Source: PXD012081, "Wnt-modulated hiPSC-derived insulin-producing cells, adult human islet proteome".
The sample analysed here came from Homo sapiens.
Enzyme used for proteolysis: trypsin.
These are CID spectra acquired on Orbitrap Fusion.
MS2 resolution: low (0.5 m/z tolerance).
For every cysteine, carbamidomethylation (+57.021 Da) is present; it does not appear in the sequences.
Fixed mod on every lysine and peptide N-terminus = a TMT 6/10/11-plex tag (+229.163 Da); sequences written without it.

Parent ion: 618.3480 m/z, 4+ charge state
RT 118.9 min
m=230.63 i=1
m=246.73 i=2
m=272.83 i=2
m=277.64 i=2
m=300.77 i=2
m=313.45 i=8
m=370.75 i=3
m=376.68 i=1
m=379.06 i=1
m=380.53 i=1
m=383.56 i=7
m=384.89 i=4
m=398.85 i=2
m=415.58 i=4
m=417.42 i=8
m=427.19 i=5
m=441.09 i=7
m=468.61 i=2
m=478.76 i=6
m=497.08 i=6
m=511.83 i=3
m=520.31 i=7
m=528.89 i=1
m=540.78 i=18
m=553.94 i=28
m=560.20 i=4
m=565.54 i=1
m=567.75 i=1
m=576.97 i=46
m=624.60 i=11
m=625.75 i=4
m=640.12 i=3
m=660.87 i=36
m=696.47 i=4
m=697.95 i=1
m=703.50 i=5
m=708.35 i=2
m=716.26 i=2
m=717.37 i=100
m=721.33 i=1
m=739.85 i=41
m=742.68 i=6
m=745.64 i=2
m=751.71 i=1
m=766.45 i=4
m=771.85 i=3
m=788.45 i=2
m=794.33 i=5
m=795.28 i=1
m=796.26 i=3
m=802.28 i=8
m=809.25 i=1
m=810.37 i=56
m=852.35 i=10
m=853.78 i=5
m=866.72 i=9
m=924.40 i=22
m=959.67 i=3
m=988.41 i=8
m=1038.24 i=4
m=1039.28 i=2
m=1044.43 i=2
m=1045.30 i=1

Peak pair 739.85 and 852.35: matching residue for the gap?
The spacing of 112.50 matches leucine or isoleucine (L/I), whose residue mass is 113.08.

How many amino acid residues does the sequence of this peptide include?
19 residues.

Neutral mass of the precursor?
Multiplying (m/z − 1.00728) by 4 gives a neutral mass of 2469.363 Da.

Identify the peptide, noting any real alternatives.
FSTGGDKPAIWLDAGIHAR
How sure: 0.99

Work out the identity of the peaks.
383.56 [y3]; 427.19 [y8++]; 624.60 [y6]; 625.75 [y6 13C]; 717.37 [b10++]; 739.85 [y7]; 810.37 [b11++]; 852.35 [y8]; 866.72 [b12++]; 924.40 [b13++]; 959.67 [b14++]; 988.41 [b15++]

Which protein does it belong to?
Carboxypeptidase A2 (CPA2, P48052), residues 163 to 181.